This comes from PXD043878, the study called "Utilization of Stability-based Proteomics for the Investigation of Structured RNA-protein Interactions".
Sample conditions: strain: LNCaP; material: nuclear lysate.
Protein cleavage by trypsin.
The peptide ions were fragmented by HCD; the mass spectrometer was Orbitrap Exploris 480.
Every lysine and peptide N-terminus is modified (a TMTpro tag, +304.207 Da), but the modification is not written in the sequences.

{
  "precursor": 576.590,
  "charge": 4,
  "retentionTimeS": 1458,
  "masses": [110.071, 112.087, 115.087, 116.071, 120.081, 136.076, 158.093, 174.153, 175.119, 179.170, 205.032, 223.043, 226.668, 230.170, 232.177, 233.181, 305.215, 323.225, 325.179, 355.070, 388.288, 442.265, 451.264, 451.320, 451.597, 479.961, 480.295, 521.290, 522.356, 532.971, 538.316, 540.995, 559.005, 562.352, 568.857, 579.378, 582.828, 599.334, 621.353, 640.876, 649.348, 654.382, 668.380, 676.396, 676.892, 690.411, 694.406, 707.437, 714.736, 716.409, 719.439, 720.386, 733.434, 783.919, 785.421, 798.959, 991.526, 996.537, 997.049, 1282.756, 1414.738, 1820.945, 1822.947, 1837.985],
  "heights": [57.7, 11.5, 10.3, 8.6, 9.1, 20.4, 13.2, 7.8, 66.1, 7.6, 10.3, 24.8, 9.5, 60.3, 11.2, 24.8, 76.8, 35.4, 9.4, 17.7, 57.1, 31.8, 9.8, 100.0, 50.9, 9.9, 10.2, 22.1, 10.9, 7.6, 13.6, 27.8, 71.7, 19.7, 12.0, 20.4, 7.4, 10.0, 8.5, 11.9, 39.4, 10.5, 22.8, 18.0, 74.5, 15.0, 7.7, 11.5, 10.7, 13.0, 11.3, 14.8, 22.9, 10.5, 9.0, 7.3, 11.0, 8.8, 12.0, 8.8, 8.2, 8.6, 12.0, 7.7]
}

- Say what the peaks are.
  {"y_1+ +K": 451.32, "y_2+ +Q": 579.38, "y_3+ +Q": 707.44, "y_10++": 783.92, "b_4++": 568.86, "b_6++ +SE": 676.89, "b_6+++": 451.60, "b_7++ +I": 733.43, "b_8++ +M": 798.96, "b_8+++": 532.97, "y_2-NH3+": 562.35, "y_3-NH3+": 690.41, "b_6-NH3++": 668.38, "immonium R-NH3": 112.09, "whole tag": 305.22}

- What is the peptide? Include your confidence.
  1. KQRDSEIMQQK (confidence 99%)

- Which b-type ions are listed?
  b4, b6, b7 and b8.

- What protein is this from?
  Small EDRK-rich factor 2 (SERF2, P84101), residues 37 to 47.

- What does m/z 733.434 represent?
  The signal at m/z 733.434 is annotated b_7++: the first 7 residues (KQRDSEI), charge 2+.

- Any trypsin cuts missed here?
  2, located after K1 and R3.